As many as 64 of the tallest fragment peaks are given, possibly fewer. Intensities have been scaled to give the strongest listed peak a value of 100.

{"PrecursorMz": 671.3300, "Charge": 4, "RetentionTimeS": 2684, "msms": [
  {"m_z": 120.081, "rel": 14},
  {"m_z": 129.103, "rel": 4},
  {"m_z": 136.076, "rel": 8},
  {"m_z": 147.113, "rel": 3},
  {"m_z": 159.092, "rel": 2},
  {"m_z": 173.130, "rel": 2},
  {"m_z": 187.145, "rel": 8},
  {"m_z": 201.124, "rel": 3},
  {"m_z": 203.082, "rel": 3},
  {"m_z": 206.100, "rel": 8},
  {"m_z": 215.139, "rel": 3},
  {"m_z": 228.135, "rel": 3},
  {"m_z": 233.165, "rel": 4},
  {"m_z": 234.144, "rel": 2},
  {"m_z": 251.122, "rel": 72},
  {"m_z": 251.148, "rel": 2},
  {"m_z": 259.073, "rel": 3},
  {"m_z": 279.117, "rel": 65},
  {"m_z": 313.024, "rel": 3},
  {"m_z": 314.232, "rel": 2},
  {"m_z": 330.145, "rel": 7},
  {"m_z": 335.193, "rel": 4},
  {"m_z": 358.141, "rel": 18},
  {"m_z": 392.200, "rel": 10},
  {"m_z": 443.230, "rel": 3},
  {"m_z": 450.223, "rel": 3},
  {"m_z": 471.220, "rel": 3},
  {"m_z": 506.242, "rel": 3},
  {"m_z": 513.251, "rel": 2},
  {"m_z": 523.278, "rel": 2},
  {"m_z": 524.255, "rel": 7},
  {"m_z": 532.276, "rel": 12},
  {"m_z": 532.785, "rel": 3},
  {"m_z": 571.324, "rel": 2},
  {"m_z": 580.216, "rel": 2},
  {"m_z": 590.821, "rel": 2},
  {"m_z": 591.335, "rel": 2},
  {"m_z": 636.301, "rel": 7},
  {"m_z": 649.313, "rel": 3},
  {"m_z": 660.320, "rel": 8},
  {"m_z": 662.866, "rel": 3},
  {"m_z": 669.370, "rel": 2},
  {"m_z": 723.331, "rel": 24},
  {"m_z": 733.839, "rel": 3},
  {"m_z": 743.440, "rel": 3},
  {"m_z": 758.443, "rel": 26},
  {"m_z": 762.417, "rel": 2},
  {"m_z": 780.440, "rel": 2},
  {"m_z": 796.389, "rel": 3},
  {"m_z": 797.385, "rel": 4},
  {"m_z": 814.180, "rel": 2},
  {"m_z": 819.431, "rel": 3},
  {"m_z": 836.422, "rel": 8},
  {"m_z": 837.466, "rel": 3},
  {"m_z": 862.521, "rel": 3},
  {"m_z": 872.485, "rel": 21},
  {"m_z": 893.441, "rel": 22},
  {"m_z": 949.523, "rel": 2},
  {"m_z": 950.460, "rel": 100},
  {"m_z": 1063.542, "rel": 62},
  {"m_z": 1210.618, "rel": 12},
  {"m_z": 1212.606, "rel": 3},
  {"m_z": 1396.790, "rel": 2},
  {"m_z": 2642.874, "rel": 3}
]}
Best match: (ac)-INASKNQQDDGKMFIGGLSWDTSK, probability 0.85; else something else, probability 0.15
Modified residues: acetylation on the N-terminus
Precursor mass error: +5.7 ppm
Bond coverage: 11 of 23
From protein: Heterogeneous nuclear ribonucleoprotein D-like (HNRNPDL, O14979)
Observed mass: 2681.291 Da
Stretches of unproven order: I1-M13
Explained peaks: 147.113 (y1) | 234.144 (y2) | 335.193 (y3) | 450.223 (y4) | 636.301 (y5) | 723.331 (y6) | 836.422 (y7) | 893.441 (y8) | 950.460 (y9) | 1063.542 (y10) | 532.276 (y10++) | 1210.618 (y11) | 129.103 (y1-H2O) | 159.092 (y3-H2O++) | 523.278 (y10-H2O++) | 173.130 (LS-CO internal) | 201.124 (LS internal) | 228.135 (IGG internal) | 251.122 (MF-CO internal) | 279.117 (MF internal) | 392.200 (MFI internal) | 120.081 (imm(F))

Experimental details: The sample material stems from Homo sapiens. Protease used: trypsin. Peptide fragmentation: HCD.